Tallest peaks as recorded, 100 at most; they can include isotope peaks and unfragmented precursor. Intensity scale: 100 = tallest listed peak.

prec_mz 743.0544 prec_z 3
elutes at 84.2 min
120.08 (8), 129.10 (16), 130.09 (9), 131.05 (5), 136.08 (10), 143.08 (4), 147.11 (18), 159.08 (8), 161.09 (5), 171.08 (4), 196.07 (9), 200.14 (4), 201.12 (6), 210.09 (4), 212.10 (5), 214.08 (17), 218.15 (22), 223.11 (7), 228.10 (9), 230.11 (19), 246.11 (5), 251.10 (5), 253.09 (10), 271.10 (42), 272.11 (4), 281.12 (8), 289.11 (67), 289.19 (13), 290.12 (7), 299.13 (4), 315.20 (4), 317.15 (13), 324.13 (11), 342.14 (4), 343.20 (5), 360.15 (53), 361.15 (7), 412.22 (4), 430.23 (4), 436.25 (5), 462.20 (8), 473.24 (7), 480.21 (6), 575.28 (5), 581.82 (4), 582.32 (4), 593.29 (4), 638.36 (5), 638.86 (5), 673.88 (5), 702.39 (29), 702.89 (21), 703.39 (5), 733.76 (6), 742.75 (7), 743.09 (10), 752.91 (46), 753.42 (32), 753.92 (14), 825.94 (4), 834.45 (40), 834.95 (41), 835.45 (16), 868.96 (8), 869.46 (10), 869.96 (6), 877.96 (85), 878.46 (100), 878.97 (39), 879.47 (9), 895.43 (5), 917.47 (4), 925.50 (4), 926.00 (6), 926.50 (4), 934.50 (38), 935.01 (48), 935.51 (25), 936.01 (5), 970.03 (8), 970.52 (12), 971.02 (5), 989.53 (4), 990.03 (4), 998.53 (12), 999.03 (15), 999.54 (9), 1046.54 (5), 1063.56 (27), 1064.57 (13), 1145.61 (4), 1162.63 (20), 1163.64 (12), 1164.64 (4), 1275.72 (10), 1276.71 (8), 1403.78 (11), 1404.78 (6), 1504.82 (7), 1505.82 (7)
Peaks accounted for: 147.11: y1+, 218.15: y2+, 289.19: y3+, 436.25: y4+, 1063.56: y10+, 1162.63: y11+, 581.82: y11++, 1275.72: y12+, 638.36: y12++, 673.88: y13++, 1403.78: y14+, 702.39: y14++, 1504.82: y15+, 752.91: y15++, 834.45: y16++, 877.96: y17++, 934.50: y18++, 970.03: y19++, 998.53: y20++, 131.05: b1+, 289.11: b3+, 360.15: b4+, 473.24: b5+, 129.10: y1-H2O+, 130.09: y1-NH3+, 200.14: y2-H2O+, 201.12: y2-NH3+, 1046.54: y10-NH3+, 1145.61: y11-NH3+, 825.94: y16-NH3++, 868.96: y17-H2O++, 925.50: y18-H2O++, 214.08: b2-H2O+, 271.10: b3-H2O+, 342.14: b4-H2O+, 143.08: internal AA, 159.08: internal TG, 212.10: internal TGA-H2O, 223.11: internal SY-CO, 230.11: internal TGA, 251.10: internal SY, 343.20: internal TGAL, 120.08: immonium F, 136.08: immonium Y, 272.11: b3-H2O+ isotope, 290.12: b3+ isotope, 361.15: b4+ isotope, 582.32: y11++ isotope, 638.86: y12++ isotope, 702.89: y14++ isotope, 703.39: y14++ 2nd isotope, 753.42: y15++ isotope, 753.92: y15++ 2nd isotope, 834.95: y16++ isotope, 835.45: y16++ 2nd isotope, 869.46: y17-H2O++ isotope, 869.96: y17-H2O++ 2nd isotope, 878.46: y17++ isotope, 878.97: y17++ 2nd isotope, 879.47: y17++ 3rd isotope, 926.00: y18-H2O++ isotope, 926.50: y18-H2O++ 2nd isotope, 935.01: y18++ isotope, 935.51: y18++ 2nd isotope, 936.01: y18++ 3rd isotope, 970.52: y19++ isotope, 971.02: y19++ 2nd isotope, 999.03: y20++ isotope, 999.54: y20++ 2nd isotope, 1064.57: y10+ isotope, 1163.64: y11+ isotope, 1164.64: y11+ 2nd isotope, 1276.71: y12+ isotope, 1404.78: y14+ isotope, 1505.82: y15+ isotope
Peptide call: (+43.01)-STGALSYTGAIVGARQNTFAAK - 90%
Calculated monoisotopic mass: 2226.1393 Da; Precursor mass error: +0.9 ppm; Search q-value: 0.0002; Source protein: Ankyrin repeat domain-containing protein 17 isoform X1 (LOC113496677, A0A7E5VUF2); Measured neutral mass: 2226.141 Da

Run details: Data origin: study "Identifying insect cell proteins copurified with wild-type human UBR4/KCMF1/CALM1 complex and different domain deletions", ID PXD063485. The sample under study is from Trichoplusia ni. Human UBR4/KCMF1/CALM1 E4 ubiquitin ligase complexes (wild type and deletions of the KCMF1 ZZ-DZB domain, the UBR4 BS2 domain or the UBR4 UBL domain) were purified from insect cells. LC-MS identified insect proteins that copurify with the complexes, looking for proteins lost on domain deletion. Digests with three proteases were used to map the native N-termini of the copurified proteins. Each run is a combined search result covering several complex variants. Experimental condition: strain: High Five cells; material: purified recombinant human UBR4/KCMF1/CALM1 complex with copurified insect proteins; extract: HisTrap affinity and size-exclusion purification. The protease used was trypsin. The spectra come from Orbitrap Exploris 480, and fragmentation was by HCD.